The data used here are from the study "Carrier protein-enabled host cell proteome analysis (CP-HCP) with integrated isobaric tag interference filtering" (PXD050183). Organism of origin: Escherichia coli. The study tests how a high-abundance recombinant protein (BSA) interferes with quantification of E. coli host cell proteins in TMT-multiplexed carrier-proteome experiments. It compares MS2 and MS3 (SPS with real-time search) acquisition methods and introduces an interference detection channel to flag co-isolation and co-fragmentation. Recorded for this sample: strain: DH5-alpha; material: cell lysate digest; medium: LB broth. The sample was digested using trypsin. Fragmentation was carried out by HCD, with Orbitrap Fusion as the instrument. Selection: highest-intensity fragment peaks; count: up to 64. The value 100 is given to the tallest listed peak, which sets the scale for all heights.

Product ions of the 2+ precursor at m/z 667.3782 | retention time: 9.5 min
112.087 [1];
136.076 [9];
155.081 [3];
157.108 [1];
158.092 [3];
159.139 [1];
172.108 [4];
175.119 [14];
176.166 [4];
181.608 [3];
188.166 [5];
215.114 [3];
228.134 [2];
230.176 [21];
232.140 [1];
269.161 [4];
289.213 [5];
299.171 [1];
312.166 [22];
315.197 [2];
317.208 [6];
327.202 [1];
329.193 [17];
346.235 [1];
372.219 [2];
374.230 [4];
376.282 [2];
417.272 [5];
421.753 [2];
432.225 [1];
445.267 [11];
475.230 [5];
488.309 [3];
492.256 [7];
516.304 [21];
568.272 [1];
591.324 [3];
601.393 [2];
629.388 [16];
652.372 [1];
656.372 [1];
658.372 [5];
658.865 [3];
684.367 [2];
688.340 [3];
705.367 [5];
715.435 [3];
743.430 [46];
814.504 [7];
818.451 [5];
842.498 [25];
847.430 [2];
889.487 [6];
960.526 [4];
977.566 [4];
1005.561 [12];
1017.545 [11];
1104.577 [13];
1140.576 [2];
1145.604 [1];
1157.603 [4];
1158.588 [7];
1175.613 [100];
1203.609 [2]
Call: (tmt)-SGAALNVYPGR [99%]
Modifications: a TMT 6/10/11-plex tag on the N-terminus
Molecular formula: C56[13C]4H97N16[15N]O17
Theoretical neutral mass: 1332.7353 Da
Cleavages seen: 10 of 10
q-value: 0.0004
Termini: one end was not made by the enzyme
Fragment assignments:
- 175.119: y1
- 232.140: y2
- 329.193: y3
- 492.256: y4
- 591.324: y5
- 705.367: y6
- 818.451: y7
- 889.487: y8
- 960.526: y9
- 1017.545: y10
- 374.230: b2
- 445.267: b3
- 516.304: b4
- 629.388: b5
- 743.430: b6
- 842.498: b7
- 1005.561: b8
- 157.108: y1-H2O
- 158.092: y1-NH3
- 215.114: y2-NH3
- 312.166: y3-NH3
- 475.230: y4-NH3
- 688.340: y6-NH3
- 346.235: a2
- 417.272: a3
- 814.504: a7
- 977.566: a8
- 658.372: precursor-H2O²⁺
- 658.865: precursor-NH3²⁺
- 155.081: internal PG
- 228.134: internal LN
- 299.171: internal ALN
- 327.202: internal LNV
- 112.087: imm R-NH3
- 136.076: imm Y